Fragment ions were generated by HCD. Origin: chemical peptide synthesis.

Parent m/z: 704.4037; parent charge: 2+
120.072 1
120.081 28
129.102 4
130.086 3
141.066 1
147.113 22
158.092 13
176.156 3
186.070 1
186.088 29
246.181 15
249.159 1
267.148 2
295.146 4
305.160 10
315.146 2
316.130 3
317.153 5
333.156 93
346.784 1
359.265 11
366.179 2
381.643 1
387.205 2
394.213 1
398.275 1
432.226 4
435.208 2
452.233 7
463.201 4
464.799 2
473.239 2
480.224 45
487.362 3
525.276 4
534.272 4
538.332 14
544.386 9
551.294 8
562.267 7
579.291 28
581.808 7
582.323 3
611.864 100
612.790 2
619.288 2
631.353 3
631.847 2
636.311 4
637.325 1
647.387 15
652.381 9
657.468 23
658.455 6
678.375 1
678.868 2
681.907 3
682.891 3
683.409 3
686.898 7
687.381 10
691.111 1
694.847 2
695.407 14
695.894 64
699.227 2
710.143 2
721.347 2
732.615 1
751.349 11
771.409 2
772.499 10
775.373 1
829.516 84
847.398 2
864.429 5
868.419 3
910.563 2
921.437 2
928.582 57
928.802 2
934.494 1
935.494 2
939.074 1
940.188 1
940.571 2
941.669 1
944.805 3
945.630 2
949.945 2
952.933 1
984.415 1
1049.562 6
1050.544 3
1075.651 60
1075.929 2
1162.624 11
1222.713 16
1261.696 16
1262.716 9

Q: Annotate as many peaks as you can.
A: y1+ +K 147.113 | y2+ +V 246.181 | y3+ +I 359.265 | y4+ +K 487.362 | y5+ +G 544.386 | y6+ +L 657.468 | y7+ +D 772.499 | y8+ +G 829.516 | y9+ +V 928.582 | y9++ 464.799 | y10+ +F 1075.651 | y10++ 538.332 | y11+ +F 1222.713 | y11++ 611.864 | y12++ +A 647.387 | b2+ +NA 186.088 | b3+ +F 333.156 | b4+ +F 480.224 | b5+ +V 579.291 | b6+ +G 636.311 | b7+ +D 751.349 | b8+ +L 864.429 | b9+ +G 921.437 | b10+ +K 1049.562 | b10++ 525.276 | b11+ +I 1162.624 | b11++ 581.808 | b12+ +V 1261.696 | b12++ 631.353 | y1-H2O+ 129.102 | y1-NH3+ 130.086 | y9-H2O+ 910.563 | b3-H2O+ 315.146 | b3-NH3+ 316.130 | b4-NH3+ 463.201 | b5-NH3+ 562.267 | b6-NH3+ 619.288 | b8-NH3+ 847.398 | a2+ 158.092 | a3+ 305.160 | a4+ 452.233 | a5+ 551.294 | parent-H2O++ 695.407 | parent-NH3++ 695.894 | internal FF-CO 267.148 | internal FF 295.146 | internal AFF 366.179 | internal FFV 394.213 | internal GKIV 398.275 | immonium F 120.081

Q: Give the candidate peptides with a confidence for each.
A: NAFFVGDLGKIVK
Confidence in the match: 0.99
Not ruled out: n/a